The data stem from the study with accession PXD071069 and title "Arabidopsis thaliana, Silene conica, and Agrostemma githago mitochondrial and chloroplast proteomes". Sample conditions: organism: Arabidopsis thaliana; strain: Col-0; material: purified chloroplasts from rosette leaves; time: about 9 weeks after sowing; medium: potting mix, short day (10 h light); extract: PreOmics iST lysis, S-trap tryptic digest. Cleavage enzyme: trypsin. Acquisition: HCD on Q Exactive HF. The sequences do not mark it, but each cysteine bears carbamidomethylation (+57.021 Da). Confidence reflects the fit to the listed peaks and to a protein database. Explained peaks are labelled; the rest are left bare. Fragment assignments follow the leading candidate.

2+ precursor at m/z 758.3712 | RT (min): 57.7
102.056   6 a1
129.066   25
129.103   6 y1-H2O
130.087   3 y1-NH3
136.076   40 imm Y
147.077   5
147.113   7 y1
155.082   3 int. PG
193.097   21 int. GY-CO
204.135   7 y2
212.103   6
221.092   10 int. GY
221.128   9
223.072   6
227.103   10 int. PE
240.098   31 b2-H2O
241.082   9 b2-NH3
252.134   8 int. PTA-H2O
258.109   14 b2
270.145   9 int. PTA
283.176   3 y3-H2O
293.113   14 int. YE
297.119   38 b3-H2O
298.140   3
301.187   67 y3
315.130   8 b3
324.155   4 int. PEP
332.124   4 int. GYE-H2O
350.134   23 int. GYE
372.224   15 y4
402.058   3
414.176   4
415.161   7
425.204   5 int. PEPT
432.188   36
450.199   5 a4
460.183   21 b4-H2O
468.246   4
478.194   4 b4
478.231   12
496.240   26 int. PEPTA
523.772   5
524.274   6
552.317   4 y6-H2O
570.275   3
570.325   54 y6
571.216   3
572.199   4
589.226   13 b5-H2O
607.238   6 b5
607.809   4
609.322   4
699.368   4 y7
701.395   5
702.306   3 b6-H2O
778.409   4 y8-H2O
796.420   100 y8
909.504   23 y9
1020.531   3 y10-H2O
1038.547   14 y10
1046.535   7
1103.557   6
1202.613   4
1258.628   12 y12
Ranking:
1. EQGYEIPEPTAPGK - firm
Modified residues: none
Elemental formula: C67H102N16O24
Mass error: +1.7 ppm
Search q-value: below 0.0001
Neutral mass: 1514.728 Da